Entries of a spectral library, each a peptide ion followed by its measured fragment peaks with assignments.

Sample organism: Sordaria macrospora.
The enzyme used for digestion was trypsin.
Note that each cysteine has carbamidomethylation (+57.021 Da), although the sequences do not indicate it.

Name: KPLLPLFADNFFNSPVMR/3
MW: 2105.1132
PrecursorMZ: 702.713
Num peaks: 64
175.12 109 y1
183.15 136 internal-PL-CO
202.08 21 internal-NS
211.14 168 internal-PL
226.16 27 b2
230.08 49 internal-DN
234.12 37 internal-NF-CO
251.64 50 y4++
262.12 52 internal-NF
267.15 29
289.13 23 y2-NH3
306.16 63 y2
321.23 28 b3-H2O
324.23 103 internal-PLL
334.14 23 internal-FAD
339.24 71 b3
358.21 28 internal-PLF
405.22 16 y3
429.25 16 internal-PLFA
434.31 16 b4-H2O
448.18 25 internal-FADN
452.32 277 b4
485.26 56 y4-NH3
502.28 398 y4
544.27 74 internal-PLFAD
554.37 34
555.31 25 b10++
572.29 20 y5-NH3
589.31 392 y5
595.25 20
628.85 45 b11++
658.32 40 internal-PLFADN
662.46 286 b6
685.34 61 y6-H2O
686.33 172 y6-NH3
714.33 22 y12-NH3++
764.50 31
805.38 71
809.53 293 b7
819.40 16 y14-NH3++
832.41 24 y7-H2O
833.40 114 y7-NH3
850.42 999 y7
860.43 21
880.56 122 b8
911.58 34
918.47 23
980.46 24 y8-NH3
995.59 146 b9
997.49 228 y8
1046.56 51
1088.60 22
1091.61 31
1092.60 32 b10-NH3
1094.50 28 y9-NH3
1109.64 305 b10
1111.53 101 y9
1192.51 25
1209.52 27 y10-NH3
1226.55 83 y10
1238.69 23 b11-H2O
1239.66 22
1256.70 164 b11
1297.61 30 y11
Estimated probability: 99%